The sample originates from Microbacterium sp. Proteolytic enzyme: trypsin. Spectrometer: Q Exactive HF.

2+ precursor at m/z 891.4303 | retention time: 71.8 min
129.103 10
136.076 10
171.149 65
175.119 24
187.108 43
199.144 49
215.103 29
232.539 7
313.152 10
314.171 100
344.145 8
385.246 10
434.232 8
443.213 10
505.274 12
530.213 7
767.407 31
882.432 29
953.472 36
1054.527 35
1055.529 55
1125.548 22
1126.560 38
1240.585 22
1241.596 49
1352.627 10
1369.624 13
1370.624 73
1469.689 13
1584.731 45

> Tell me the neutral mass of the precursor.
1780.846 Da, which is the difference m/z − 1.00728 multiplied by 2.

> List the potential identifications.
VVDVEDATADYVASATR
Confidence: firm, 99%
Also possible: none found

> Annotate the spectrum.
- y1, 175.119
- y4, 434.232
- y5, 505.274
- y7, 767.407
- y8, 882.432
- y9, 953.472
- y10, 1054.527
- y11, 1125.548
- y12, 1240.585
- y13, 1369.624
- b2, 199.144
- b3, 314.171
- a2, 171.149
- internal VD-28, 187.108
- internal VD, 215.103
- internal DVE, 344.145
- internal VDVE, 443.213
- imm Y, 136.076

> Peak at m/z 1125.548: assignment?
What appears at m/z 1125.548 is y11, namely the last 11 residues (ATADYVASATR), charge 1+.

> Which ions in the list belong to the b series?
b2 and b3.

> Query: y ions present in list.
y1, y4, y5, y7, y8, y9, y10, y11, y12 and y13.

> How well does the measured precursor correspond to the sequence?
The error is -1.1 ppm, given a calculated m/z of 891.4312.